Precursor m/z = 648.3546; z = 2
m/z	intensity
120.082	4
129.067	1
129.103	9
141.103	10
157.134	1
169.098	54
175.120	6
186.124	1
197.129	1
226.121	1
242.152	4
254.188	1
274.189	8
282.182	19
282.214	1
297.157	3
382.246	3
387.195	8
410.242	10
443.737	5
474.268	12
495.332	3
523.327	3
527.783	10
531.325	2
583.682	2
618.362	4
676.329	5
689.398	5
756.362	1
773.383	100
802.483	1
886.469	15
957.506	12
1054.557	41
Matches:
#1 GAIPALPSDAEVR (prob. 99%)
PTMs: none; Formula: C56H94N16O19; Intensity explained: 91%; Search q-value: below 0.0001; Protein: Probable fructokinase-1 (At2g31390, Q9SID0); Protein positions: 307-319; Species: Arabidopsis thaliana
Identified fragments:
129.067	b2
141.103	int PA-CO
169.098	int PA
175.120	y1
242.152	b3
274.189	y2
282.182	int AIP
382.246	a5
387.195	y7 2+
410.242	b5
443.737	y8 2+
474.268	y4
495.332	a6
523.327	b6
527.783	y10 2+
676.329	y6
689.398	b8-H2O
756.362	y7-NH3
773.383	y7
886.469	y8
957.506	y9
1054.557	y10

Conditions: Organism: Arabidopsis thaliana. The sample: strain: Col-0; genotype: wild type; material: seedlings (cotyledons); treatment: none (no lincomycin); time: 6 days after sowing; extract: soluble protein fraction. The sample was digested using trypsin. The mass spectrometer was Q Exactive.